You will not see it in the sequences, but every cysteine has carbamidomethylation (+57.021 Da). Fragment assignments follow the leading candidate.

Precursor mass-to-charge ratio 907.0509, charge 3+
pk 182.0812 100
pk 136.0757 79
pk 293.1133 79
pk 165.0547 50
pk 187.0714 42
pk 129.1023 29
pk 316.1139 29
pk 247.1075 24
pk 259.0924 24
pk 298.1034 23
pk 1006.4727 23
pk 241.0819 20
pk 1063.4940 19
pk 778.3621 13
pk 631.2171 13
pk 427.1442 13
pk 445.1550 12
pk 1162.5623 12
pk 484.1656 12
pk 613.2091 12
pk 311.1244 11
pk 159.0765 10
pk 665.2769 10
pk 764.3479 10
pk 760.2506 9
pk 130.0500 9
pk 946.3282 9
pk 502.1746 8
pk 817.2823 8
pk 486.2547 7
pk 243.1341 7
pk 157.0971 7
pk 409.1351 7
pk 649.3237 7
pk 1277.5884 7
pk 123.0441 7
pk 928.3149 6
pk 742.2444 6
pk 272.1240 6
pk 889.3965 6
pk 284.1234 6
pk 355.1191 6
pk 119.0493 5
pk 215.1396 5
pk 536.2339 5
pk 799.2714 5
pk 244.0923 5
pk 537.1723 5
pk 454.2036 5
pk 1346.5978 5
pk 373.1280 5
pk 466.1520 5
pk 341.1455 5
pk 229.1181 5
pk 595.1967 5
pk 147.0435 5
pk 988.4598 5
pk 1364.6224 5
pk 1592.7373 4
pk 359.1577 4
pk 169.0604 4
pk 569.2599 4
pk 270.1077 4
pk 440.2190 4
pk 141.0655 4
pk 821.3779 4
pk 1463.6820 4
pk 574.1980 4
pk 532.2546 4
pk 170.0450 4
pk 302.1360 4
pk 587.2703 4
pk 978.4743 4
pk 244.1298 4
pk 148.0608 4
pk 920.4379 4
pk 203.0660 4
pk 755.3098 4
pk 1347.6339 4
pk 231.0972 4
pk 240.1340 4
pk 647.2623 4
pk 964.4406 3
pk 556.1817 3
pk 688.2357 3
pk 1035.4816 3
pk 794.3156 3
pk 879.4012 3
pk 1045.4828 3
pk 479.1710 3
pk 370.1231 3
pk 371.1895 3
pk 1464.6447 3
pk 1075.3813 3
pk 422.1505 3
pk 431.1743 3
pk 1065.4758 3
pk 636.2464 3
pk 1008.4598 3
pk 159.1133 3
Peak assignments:
y1 +Y 182.0812
y2 +E 311.1244
b2 +LE 243.1341
b4 +KD 486.2547
b5 +Y 649.3237
b6 +E 778.3621
b7²⁺ +E 454.2036
b8 +V 1006.4727
b9 +G 1063.4940
b9²⁺ 532.2546
b10 +V 1162.5623
b11 +D 1277.5884
b12 +S 1364.6224
b13 +V 1463.6820
b14 +E 1592.7373
y2-H2O 293.1133
b7-H2O 889.3965
b8-H2O 988.4598
b9-H2O 1045.4828
a2 215.1396
a8 978.4743
int VG-CO 129.1023
int VG 157.0971
int EG-CO 159.0765
int EG-H2O 169.0604
int EG 187.0714
int DS 203.0660
int EV 229.1181
int EE-CO 231.0972
int EE-H2O 241.0819
int GEG 244.0923
int KD 244.1298
int EE 259.0924
int GVD 272.1240
int VDS-H2O 284.1234
int EGE-H2O 298.1034
int VDS 302.1360
int EGE 316.1139
int GVDS 359.1577
int VGVD 371.1895
int DSVE 431.1743
int EGEE 445.1550
int EKDY 536.2339
Imm-Y 136.0757
Likeliest peptide: LEKDYEEVGVDSVEGEGEEEGEEY
Conf.: firm, 99%
Modified residues: none
Chemical formula: C114H167N25O52
Share of listed intensity explained: 65%
Order taken from the database: L1-E2, K3-D4, G15-E22

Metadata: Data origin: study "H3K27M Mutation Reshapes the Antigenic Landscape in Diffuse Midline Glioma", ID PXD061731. Taxonomy: Homo sapiens. The study asks how the H3K27M histone mutation shapes HLA class I peptide presentation in paediatric diffuse midline glioma. Patient-derived H3K27M-mutant cell lines and isogenic lines with the mutant allele knocked out were profiled by immunopeptidomics, basal and after IFN-gamma stimulation. This subset holds the untreated BT245 parental and knockout samples, each as two acetonitrile fraction pools. The sample: strain: BT245; material: cells; genotype: H3K27M knockout (mutant H3F3A allele disrupted); health: diffuse midline glioma, H3K27-altered; treatment: untreated; medium: tumour stem medium; extract: HLA class I immunoprecipitation (W6/32). Protease treatment was omitted before the peptides were measured. Acquisition: HCD on Orbitrap Exploris 480.